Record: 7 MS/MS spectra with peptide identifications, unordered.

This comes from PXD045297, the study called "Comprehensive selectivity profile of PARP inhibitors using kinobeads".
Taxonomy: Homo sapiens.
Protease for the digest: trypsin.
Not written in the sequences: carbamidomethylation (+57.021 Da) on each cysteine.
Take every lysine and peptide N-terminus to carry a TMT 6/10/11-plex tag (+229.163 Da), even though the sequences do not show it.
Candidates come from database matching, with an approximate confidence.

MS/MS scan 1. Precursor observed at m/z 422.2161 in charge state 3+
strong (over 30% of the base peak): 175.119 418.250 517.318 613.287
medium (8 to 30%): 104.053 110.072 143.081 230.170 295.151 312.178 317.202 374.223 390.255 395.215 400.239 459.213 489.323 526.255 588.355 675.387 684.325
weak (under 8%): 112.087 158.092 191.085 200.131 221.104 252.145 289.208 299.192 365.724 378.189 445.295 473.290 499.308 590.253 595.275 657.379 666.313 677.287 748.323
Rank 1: STVASMM[+15.9949]HR
How sure: fairly confident
Other possibilities: none found
Modifications: oxidation on M7; Chemical formula: C48[13C]4H90N15[15N]O16S2; Explained intensity: 88%
Assigned peaks:
175.119 y1 +R
312.178 y2 +H
459.213 y3 +M[+15.9949]
590.253 y4 +M
677.287 y5 +S
748.323 y6 +A
317.202 b1 +S
418.250 b2 +T
517.318 b3 +V
588.355 b4 +A
675.387 b5 +S
158.092 y1-NH3
295.151 y2-NH3
395.215 y3-CH4SO
526.255 y4-CH4SO
613.287 y5-CH4SO
684.325 y6-CH4SO
400.239 b2-H2O
499.308 b3-H2O
657.379 b5-H2O
289.208 a1
390.255 a2
489.323 a3
104.053 imm M
110.072 imm H
112.087 imm R-NH3
230.170 intact tag

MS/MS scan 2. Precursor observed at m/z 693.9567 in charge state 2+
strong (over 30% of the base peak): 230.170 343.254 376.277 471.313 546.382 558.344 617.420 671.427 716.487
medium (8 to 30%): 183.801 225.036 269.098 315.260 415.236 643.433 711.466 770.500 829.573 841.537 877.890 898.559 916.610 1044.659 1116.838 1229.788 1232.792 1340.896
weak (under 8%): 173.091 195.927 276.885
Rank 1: LQSIVAGLK
How sure: confident
Other possibilities: none found
Modifications: only the fixed ones; Chemical formula: C58[13C]8H117N13[15N]2O16; Explained intensity: 81%; Source protein: Retinoblastoma-like protein 1 (RBL1, P28749); Position in protein: 397-405; Protein's organism: Homo sapiens
Assigned peaks:
376.277 y1 +K
546.382 y3 +GL
617.420 y4 +A
716.487 y5 +V
829.573 y6 +I
916.610 y7 +S
1044.659 y8 +Q
343.254 b1 +L
471.313 b2 +Q
558.344 b3 +S
671.427 b4 +I
770.500 b5 +V
841.537 b6 +A
898.559 b7 +G
315.260 a1
643.433 a4
230.170 intact tag

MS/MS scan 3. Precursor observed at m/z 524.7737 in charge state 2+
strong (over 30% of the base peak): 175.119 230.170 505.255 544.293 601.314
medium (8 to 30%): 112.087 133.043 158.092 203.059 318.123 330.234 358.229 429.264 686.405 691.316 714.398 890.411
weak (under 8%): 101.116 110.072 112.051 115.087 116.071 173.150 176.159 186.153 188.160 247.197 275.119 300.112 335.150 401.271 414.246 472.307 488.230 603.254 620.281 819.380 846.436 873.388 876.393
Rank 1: QADGLCR
How sure: confident
Other possibilities: none found
Modifications: only the fixed ones; Chemical formula: C39[13C]4H74N13[15N]O14S; Explained intensity: 82%; Source protein: Tyrosine-protein kinase Lyn (LYN, P07948); Position in protein: 214-220; Protein's organism: Homo sapiens
Assigned peaks:
175.119 y1 +R
335.150 y2 +C
505.255 y4 +GL
620.281 y5 +D
691.316 y6 +A
358.229 b1 +Q
429.264 b2 +A
544.293 b3 +D
601.314 b4 +G
714.398 b5 +L
158.092 y1-NH3
318.123 y2-NH3
488.230 y4-NH3
603.254 y5-NH3
330.234 a1
401.271 a2
686.405 a5
112.087 imm R-NH3
133.043 imm C(cam)
230.170 intact tag

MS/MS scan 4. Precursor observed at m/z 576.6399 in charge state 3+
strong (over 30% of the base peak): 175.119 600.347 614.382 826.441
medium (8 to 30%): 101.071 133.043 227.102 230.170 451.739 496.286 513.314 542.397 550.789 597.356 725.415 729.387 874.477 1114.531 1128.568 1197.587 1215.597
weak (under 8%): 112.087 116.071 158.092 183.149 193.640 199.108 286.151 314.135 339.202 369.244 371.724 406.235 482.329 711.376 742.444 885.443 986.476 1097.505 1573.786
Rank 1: RLDQCPESPLQR
How sure: confident
Other possibilities: none found
Modifications: only the fixed ones; Chemical formula: C69[13C]4H123N22[15N]O23S; Explained intensity: 85%; Source protein: Keratinocyte proline-rich protein (KPRP, Q5T749); Position in protein: 387-398; Protein's organism: Homo sapiens
Assigned peaks:
175.119 y1 +R
513.314 y4 +PLQ
600.347 y5 +S
729.387 y6 +E
826.441 y7 +P
986.476 y8 +C
1114.531 y9 +Q
193.640 b1 2+ +R
614.382 b3 +LD
742.444 b4 +Q
371.724 b4 2+
451.739 b5 2+ +C
1128.568 b7 +PE
1215.597 b8 +S
158.092 y1-NH3
286.151 y2-NH3
496.286 y4-NH3
711.376 y6-H2O
1097.505 y9-NH3
482.329 b2-NH3
597.356 b3-NH3
725.415 b4-NH3
885.443 b5-NH3
1197.587 b8-H2O
199.108 internal PE-CO
227.102 internal PE
314.135 internal PES
339.202 internal PLQ
101.071 imm Q
112.087 imm R-NH3
133.043 imm C(cam)
230.170 intact tag

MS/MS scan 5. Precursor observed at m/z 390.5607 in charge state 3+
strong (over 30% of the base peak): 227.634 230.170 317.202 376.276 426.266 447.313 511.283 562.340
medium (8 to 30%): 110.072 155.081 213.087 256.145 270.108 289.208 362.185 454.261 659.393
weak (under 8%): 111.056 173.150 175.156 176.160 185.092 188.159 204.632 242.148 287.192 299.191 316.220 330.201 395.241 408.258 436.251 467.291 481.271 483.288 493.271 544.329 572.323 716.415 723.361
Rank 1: SHGPDAK
How sure: confident
Other possibilities: none found
Modifications: only the fixed ones; Chemical formula: C45[13C]8H86N12[15N]2O15; Explained intensity: 90%; Source protein: High affinity nerve growth factor receptor (NTRK1, P04629); Position in protein: 603-609; Protein's organism: Homo sapiens
Assigned peaks:
376.276 y1 +K
447.313 y2 +A
562.340 y3 +D
659.393 y4 +P
330.201 y4 2+
716.415 y5 +G
317.202 b1 +S
454.261 b2 +H
227.634 b2 2+
511.283 b3 +G
256.145 b3 2+
723.361 b5 +PD
362.185 b5 2+
544.329 y3-H2O
436.251 b2-H2O
493.271 b3-H2O
289.208 a1
426.266 a2
483.288 a3
155.081 internal GP
185.092 internal PD-CO
213.087 internal PD
270.108 internal GPD
110.072 imm H
230.170 intact tag

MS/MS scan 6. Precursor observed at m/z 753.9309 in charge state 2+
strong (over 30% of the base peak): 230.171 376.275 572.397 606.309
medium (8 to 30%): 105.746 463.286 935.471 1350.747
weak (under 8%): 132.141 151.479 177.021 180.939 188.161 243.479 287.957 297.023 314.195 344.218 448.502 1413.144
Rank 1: GGFDLTDPVK
How sure: fairly confident
Other possibilities: none found
Modifications: only the fixed ones; Chemical formula: C63[13C]8H113N13[15N]2O20; Explained intensity: 77%; Source protein: Centrosomal protein of 192 kDa (CEP192, Q8TEP8); Position in protein: 382-391; Protein's organism: Homo sapiens
Assigned peaks:
376.275 y1 +K
572.397 y3 +PV
606.309 b4
935.471 b7 +LTD
463.286 a3
230.171 intact tag

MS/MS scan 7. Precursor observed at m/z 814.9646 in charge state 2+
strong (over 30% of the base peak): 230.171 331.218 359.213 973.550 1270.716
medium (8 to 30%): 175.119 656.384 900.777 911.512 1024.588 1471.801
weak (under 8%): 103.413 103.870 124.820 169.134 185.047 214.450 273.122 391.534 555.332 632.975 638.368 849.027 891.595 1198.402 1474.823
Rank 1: EPVTPSALVLMSR
How sure: confident
Other possibilities: none found
Modifications: only the fixed ones; Chemical formula: C69[13C]4H126N17[15N]O21S; Explained intensity: 81%; Source protein: Aurora kinase B (AURKB, Q96GD4); Position in protein: 32-44; Protein's organism: Homo sapiens
Assigned peaks:
175.119 y1 +R
973.550 y9
1270.716 y12 +PVT
359.213 b1 +E
555.332 b3 +PV
656.384 b4 +T
911.512 b7 +PSA
1024.588 b8 +L
638.368 b4-H2O
331.218 a1
230.171 intact tag